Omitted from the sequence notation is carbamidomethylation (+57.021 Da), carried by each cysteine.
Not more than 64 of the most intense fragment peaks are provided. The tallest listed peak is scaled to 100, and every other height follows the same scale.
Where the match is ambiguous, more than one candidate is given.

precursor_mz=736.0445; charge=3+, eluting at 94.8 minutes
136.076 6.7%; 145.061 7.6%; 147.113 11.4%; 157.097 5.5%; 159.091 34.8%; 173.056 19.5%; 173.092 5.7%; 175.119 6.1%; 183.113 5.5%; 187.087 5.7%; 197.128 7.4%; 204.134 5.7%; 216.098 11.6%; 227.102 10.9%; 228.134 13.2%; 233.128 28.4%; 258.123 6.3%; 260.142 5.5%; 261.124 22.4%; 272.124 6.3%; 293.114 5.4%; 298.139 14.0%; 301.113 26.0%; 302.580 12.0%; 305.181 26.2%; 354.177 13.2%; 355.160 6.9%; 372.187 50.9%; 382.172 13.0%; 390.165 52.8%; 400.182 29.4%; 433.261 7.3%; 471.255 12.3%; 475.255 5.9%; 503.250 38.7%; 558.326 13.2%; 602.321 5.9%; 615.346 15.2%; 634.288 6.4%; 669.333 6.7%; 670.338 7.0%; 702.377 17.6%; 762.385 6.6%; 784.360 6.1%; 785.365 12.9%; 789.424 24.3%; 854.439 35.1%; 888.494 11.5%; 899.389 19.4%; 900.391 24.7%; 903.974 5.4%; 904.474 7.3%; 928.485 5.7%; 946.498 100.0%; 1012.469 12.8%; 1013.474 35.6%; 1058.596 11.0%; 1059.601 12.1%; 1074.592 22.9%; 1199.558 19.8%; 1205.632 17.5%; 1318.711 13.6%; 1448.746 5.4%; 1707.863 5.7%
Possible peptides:
1. N(+0.98)GAGVVPYELMKPFSGPGVTGK | secure
Mods: deamidation on N1 | Formula: C100H156N24O30S | Mass error: -1.1 ppm | Matched intensity: 65% | Bonds covered: 14 of 21 | Source protein: Lipoxygenase (KK1_043046, A0A151R074) | Precursor neutral mass: 2205.112 Da | Stretches of unproven order: N1-G2, A3-G4, P7-E9, P13-F14, P17-V19
Identified fragments:
136.076: imm(Y)
145.061: a2
147.113: y1
157.097: internal GV
173.056: b2
197.128: internal VP
204.134: y2
216.098: a3
228.134: internal AGV
233.128: internal PY-CO
260.142: internal MK
261.124: internal PY
293.114: internal YE
301.113: b4
305.181: y3
372.187: a5
382.172: b5-H2O
390.165: internal PYE
400.182: b5
503.250: internal PYEL
558.326: y6
615.346: y7
634.288: internal PYELM
670.338: b13-H2O 2+
702.377: y8
762.385: internal PYELMK
854.439: y16 2+
903.974: y17 2+
904.474: y17 2+ 13C
928.485: y10-H2O
946.498: y10
1074.592: y11
1205.632: y12
1318.711: y13
1707.863: y16

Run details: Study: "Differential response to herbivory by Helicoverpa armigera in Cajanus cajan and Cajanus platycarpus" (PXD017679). This one is from Cajanus cajan. Sample details: material: leaf. Enzymatic digestion was performed using trypsin. MS instrument: Q Exactive HF.